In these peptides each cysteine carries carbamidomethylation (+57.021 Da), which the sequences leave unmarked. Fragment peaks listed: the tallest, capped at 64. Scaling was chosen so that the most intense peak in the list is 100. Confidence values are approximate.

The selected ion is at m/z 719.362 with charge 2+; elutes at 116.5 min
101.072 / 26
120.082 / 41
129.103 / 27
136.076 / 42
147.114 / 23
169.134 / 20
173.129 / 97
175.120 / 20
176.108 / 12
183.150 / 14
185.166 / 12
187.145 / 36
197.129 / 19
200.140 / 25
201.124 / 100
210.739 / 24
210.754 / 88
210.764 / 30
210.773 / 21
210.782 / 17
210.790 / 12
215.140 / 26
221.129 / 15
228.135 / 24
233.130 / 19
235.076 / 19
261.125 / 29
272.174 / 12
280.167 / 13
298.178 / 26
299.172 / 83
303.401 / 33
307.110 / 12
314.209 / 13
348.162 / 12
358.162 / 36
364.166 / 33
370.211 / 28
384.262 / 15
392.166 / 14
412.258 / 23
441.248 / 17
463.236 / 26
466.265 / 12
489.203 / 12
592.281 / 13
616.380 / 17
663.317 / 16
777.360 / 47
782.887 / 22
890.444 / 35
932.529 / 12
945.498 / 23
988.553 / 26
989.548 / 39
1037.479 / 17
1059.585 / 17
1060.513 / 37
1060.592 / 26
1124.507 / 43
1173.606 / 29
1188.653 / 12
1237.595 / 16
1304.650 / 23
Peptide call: SILSM[Oxidation]INAEVGCK (0.99)
PTMs: oxidation on M5
Chemical formula: C59H104N16O21S2
Calculated mass: 1436.7003 Da
Intensity explained: 39%
Bonds covered: 10 of 12
Source protein: alanine transaminase (Alat, Q9VYD9)
Protein positions: 246-258
Order not fixed by the main ion series: S1-I2, G11-C12
Identified fragments: 147.114 y1, 364.166 y3, 463.236 y4, 592.281 y5, 663.317 y6, 777.360 y7, 890.444 y8, 1037.479 y9, 1124.507 y10, 1237.595 y11, 201.124 b2, 314.209 b3, 129.103 y1-H2O, 1060.513 y10-CH4SO, 1173.606 y11-CH4SO, 173.129 a2, 299.172 INA internal, 348.162 LSM[Oxidation] internal

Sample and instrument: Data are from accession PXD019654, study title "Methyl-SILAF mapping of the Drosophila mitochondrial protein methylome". Sample from Drosophila melanogaster. Digestion: trypsin. Precursors were fragmented using HCD.